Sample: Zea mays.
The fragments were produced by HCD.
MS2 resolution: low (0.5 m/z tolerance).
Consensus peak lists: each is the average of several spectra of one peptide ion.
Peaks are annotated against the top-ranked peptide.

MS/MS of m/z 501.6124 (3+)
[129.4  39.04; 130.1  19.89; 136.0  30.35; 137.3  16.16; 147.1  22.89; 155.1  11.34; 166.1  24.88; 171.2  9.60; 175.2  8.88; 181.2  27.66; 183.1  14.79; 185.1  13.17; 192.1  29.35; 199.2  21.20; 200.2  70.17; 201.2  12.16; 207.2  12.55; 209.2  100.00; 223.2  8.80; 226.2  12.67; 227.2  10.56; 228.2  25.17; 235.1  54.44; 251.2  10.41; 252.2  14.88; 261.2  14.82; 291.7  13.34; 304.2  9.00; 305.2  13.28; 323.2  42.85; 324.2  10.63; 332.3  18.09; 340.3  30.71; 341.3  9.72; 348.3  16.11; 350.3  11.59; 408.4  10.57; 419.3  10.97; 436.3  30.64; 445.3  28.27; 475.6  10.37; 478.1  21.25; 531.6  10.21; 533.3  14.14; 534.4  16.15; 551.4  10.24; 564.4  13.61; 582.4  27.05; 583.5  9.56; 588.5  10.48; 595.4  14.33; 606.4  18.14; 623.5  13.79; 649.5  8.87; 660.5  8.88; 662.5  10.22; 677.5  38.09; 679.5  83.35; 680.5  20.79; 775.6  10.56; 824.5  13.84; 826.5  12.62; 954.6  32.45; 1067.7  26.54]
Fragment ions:
m/z 147.1: y1
m/z 261.2: y2
m/z 332.3: y3
m/z 445.3: y4
m/z 223.2: y4^2
m/z 582.4: y5
m/z 679.5: y6
m/z 340.3: y6^2
m/z 826.5: y7
m/z 954.6: y9
m/z 1067.7: y10
m/z 534.4: y10^2
m/z 209.2: b2
m/z 323.2: b3
m/z 436.3: b4
m/z 606.4: b6
m/z 677.5: b7
m/z 824.5: b8
m/z 130.1: y1-17
m/z 564.4: y5-18
m/z 305.2: b3-18
m/z 419.3: b4-17
m/z 181.2: a2
m/z 478.1: y9^2 or y13^3
m/z 583.5: y5 13C
m/z 680.5: y6 13C
Peptide call: AHNILGAFPHLANK
Match confidence: 99%
Formula: C69H107N21O17 | Bond coverage: 12 of 13